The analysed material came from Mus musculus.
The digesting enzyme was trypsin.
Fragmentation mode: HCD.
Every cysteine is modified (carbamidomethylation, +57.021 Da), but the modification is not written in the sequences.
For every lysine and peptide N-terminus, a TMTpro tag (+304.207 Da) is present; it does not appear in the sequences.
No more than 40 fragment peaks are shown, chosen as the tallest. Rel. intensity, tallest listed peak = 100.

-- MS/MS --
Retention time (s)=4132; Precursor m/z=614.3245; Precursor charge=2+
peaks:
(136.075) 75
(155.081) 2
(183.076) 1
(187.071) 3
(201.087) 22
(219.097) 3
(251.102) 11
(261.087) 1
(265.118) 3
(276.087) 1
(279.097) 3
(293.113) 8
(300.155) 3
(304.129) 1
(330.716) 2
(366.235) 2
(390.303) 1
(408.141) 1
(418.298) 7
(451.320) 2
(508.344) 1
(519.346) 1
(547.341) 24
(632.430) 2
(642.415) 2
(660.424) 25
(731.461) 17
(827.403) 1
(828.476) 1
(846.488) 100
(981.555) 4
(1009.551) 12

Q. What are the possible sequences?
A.
- LELADYEA [99%]

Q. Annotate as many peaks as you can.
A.
136.075 → Y immonium
187.071 → internal AD
201.087 → y2-H2O
219.097 → y2
251.102 → internal DY-CO
265.118 → internal YE-CO
279.097 → internal DY
293.113 → internal YE
300.155 → internal LAD
390.303 → a1
408.141 → internal DYE
418.298 → b1
519.346 → a2
547.341 → b2
632.430 → a3
642.415 → b3-H2O
660.424 → b3
731.461 → b4
828.476 → b5-H2O
846.488 → b5
981.555 → a6
1009.551 → b6

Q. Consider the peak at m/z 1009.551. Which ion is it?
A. The m/z 1009.551 peak is b6, meaning the first 6 residues (LELADY), charge 1+.

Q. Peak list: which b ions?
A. b1, b2, b3, b4, b5 and b6.

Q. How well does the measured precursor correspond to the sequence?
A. Expected m/z 614.3250; deviation -0.9 ppm.

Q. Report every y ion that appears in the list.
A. y2.